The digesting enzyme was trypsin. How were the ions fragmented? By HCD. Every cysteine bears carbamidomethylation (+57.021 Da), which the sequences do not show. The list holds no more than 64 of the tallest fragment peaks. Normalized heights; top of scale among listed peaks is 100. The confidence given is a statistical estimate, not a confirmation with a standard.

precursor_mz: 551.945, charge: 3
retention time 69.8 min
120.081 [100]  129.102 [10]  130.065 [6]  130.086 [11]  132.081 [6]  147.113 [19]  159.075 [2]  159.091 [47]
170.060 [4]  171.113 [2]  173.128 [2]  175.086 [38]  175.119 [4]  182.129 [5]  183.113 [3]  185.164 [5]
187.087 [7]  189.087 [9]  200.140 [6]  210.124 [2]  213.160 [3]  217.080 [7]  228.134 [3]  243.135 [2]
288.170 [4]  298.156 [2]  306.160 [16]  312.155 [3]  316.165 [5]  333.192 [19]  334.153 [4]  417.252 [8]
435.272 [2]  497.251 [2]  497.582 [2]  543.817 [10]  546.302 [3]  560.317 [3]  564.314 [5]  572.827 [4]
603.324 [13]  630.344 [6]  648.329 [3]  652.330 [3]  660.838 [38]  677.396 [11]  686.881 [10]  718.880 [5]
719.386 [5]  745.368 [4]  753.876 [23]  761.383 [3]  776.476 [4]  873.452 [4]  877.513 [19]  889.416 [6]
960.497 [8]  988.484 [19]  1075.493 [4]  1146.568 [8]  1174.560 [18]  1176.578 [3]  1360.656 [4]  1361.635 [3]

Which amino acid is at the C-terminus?
The residue is lysine (K).

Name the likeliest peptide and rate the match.
FWDNFLRDGAVWK [firm, 99%]

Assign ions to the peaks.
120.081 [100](Imm-F)  129.102 [10](y1-H2O)  130.065 [6](none)  130.086 [11](y1-NH3)  132.081 [6](none)  147.113 [19](y1)  159.075 [2](none)  159.091 [47](Imm-W)
170.060 [4](none)  171.113 [2](internal AV)  173.128 [2](none)  175.086 [38](none)  175.119 [4](none)  182.129 [5](none)  183.113 [3](none)  185.164 [5](none)
187.087 [7](none)  189.087 [9](none)  200.140 [6](none)  210.124 [2](none)  213.160 [3](none)  217.080 [7](none)  228.134 [3](none)  243.135 [2](none)
288.170 [4](none)  298.156 [2](none)  306.160 [16](a2)  312.155 [3](none)  316.165 [5](y2-NH3)  333.192 [19](y2)  334.153 [4](b2)  417.252 [8](none)
435.272 [2](none)  497.251 [2](none)  497.582 [2](none)  543.817 [10](none)  546.302 [3](y9²⁺)  560.317 [3](y5)  564.314 [5](none)  572.827 [4](none)
603.324 [13](y10²⁺)  630.344 [6](none)  648.329 [3](none)  652.330 [3](y11-NH3²⁺)  660.838 [38](y11²⁺)  677.396 [11](none)  686.881 [10](none)  718.880 [5](none)
719.386 [5](none)  745.368 [4](none)  753.876 [23](y12²⁺)  761.383 [3](none)  776.476 [4](none)  873.452 [4](none)  877.513 [19](none)  889.416 [6](none)
960.497 [8](none)  988.484 [19](none)  1075.493 [4](none)  1146.568 [8](none)  1174.560 [18](none)  1176.578 [3](none)  1360.656 [4](none)  1361.635 [3](none)
Another precursor seems to contribute: QVTVLELFR (2+), giving 175.119 [y1], 228.134 [b2], 435.272 [y3], 564.314 [y4], 677.396 [y5], 877.513 [y7]